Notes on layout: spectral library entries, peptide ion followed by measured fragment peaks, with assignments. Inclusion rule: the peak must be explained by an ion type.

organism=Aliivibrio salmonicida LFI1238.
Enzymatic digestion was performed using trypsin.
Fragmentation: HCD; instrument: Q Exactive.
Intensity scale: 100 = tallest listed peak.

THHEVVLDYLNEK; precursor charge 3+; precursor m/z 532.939
110.072 / 17 [H immonium]
129.102 / 18 [y1-H2O]
136.076 / 46 [Y immonium]
147.113 / 18 [y1]
201.123 / 13 [int EV-CO]
229.118 / 17 [int EV]
239.114 / 29 [b2]
244.093 / 14 [int NE]
251.103 / 25 [int DY-CO]
253.111 / 19 [b4^2]
258.145 / 17 [y2-H2O]
267.109 / 31 [int HE]
276.155 / 21 [y2]
279.098 / 22 [int DY]
302.646 / 48 [b5^2]
348.166 / 21 [int HEV-H2O]
352.180 / 15 [b6^2]
366.177 / 22 [int HEV]
373.171 / 26 [y3-NH3]
376.173 / 31 [b3]
390.198 / 60 [y3]
392.181 / 21 [int LDY]
503.282 / 41 [y4]
505.215 / 68 [b4]
576.290 / 14 [a5]
604.284 / 100 [b5]
666.345 / 53 [y5]
703.352 / 52 [b6]
781.372 / 70 [y6]
894.456 / 39 [y7]
Estimated confidence: 0.99

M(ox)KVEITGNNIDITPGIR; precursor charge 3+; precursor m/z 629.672
155.081 / 5 [int PG]
175.119 / 13 [y1]
201.123 / 5 [int VE-CO]
212.139 / 7 [b2-CH4SO]
215.139 / 6 [int IT]
221.642 / 7 [y4^2]
229.118 / 5 [int VE]
276.137 / 10 [b2]
345.225 / 4 [y3]
375.205 / 9 [b3]
387.162 / 4 [int TGNN]
425.250 / 18 [y4-NH3]
442.277 / 39 [y4]
493.734 / 6 [b9-NH3^2]
502.247 / 8 [b9^2]
504.247 / 6 [b4]
543.324 / 29 [y5]
617.332 / 13 [b5]
656.408 / 40 [y6]
718.379 / 6 [b6]
771.434 / 100 [y7]
775.404 / 4 [b7]
884.519 / 11 [y8]
889.443 / 9 [b8]
939.492 / 5 [b9-CH4SO]
1003.486 / 11 [b9]
Estimated confidence: 0.99

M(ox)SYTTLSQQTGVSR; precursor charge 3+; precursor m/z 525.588
136.076 / 28 [Y immonium]
159.113 / 45 [int VS-CO]
175.119 / 42 [y1]
187.107 / 20 [int VS]
187.144 / 17 [int TL-CO]
197.129 / 15 [int TL-H2O]
201.123 / 11 [int LS]
207.080 / 12 [a2]
215.139 / 11 [int TL]
216.098 / 31 [int SQ]
235.075 / 39 [b2]
245.124 / 17 [y2-NH3]
262.151 / 29 [y2]
334.140 / 12 [b3-CH4SO]
361.219 / 12 [y3]
398.138 / 28 [b3]
418.241 / 89 [y4]
519.289 / 100 [y5]
582.222 / 25 [b5-H2O]
629.337 / 19 [y6-H2O]
630.321 / 23 [y6-NH3]
647.347 / 69 [y6]
758.379 / 17 [y7-NH3]
775.404 / 17 [y7]
844.426 / 17 [y8-H2O]
862.435 / 33 [y8]
Estimated confidence: 0.99

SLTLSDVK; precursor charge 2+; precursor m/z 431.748
60.045 / 6 [a1]
72.081 / 18 [V immonium]
74.061 / 10 [T immonium]
84.081 / 11 [K-NH3 immonium]
86.097 / 67 [L/I immonium]
129.102 / 18 [y1-H2O]
130.086 / 6 [y1-NH3]
147.113 / 16 [y1]
173.128 / 100 [a2]
183.113 / 6 [b2-H2O]
187.144 / 11 [int LT-CO]
201.123 / 22 [b2]
215.139 / 7 [int LT]
246.181 / 20 [y2]
417.197 / 4 [int TLSD]
448.239 / 7 [y4]
561.324 / 3 [y5]
662.371 / 8 [y6]
Estimated confidence: 0.99